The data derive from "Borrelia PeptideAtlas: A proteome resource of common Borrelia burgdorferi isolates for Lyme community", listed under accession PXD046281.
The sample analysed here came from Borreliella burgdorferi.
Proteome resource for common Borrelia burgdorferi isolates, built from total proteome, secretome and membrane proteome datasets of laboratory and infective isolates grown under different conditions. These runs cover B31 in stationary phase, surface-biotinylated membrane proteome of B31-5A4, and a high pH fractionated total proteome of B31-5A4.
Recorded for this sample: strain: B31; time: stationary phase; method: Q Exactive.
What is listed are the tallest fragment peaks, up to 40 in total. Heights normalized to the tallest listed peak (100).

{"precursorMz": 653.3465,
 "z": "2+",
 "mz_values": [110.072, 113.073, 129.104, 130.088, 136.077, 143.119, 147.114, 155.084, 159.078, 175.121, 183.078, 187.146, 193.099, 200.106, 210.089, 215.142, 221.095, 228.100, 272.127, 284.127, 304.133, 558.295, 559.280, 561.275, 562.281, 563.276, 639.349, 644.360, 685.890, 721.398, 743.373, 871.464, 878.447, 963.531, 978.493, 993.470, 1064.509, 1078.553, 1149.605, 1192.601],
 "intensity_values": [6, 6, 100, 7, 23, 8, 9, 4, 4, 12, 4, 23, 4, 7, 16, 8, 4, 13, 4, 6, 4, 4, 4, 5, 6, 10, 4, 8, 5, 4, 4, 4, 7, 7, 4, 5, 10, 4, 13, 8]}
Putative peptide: no confident match